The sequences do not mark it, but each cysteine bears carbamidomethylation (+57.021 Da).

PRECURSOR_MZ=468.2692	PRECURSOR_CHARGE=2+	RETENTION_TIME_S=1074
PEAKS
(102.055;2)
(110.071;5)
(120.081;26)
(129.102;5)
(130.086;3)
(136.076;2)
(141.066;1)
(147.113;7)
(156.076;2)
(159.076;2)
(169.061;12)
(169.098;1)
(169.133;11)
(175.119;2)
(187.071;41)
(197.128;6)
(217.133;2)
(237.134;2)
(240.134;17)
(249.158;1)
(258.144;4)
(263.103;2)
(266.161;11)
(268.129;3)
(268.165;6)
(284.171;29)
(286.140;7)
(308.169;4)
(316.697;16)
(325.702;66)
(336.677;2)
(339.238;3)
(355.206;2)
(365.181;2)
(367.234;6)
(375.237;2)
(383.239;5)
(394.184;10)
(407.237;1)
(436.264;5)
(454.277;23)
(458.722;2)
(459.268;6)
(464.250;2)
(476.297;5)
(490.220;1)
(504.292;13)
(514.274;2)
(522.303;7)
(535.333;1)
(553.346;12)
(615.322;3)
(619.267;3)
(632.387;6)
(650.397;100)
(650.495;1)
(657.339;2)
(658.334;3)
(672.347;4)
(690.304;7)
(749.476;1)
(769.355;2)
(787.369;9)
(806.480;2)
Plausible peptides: {"EGVPVAVHK": "99%"}
Modifications: none; Chemical formula: C42H70N12O12; Calculated monoisotopic mass: 934.5236 Da; Order not shown by the fragments: none
Fragment ions:
- a1, 102.055
- imm. H, 110.071
- y1-H2O, 129.102
- y1-NH3, 130.086
- y1, 147.113
- a2, 159.076
- b2-H2O, 169.061
- int(VP-CO), 169.133
- b2, 187.071
- int(VP), 197.128
- int(VH), 237.134
- a3, 258.144
- y2-H2O, 266.161
- b3-H2O, 268.129
- int(PVA), 268.165
- y2, 284.171
- b3, 286.140
- int(AVH), 308.169
- y6(2+), 325.702
- b4-H2O, 365.181
- int(VPVA), 367.234
- y7(2+), 375.237
- y3, 383.239
- int(VAVH), 407.237
- y4-H2O, 436.264
- y4, 454.277
- parent-H2O(2+), 459.268
- b5-H2O, 464.250
- int(PVAVH), 504.292
- y5, 553.346
- y6, 650.397
- y8, 806.480

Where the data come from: Conditions of this sample: run type: standard; material: synthetic tryptic peptide pool. For these measurements the instrument was Orbitrap Fusion ETD and fragmentation was done by HCD. Sample: chemically synthesised peptides.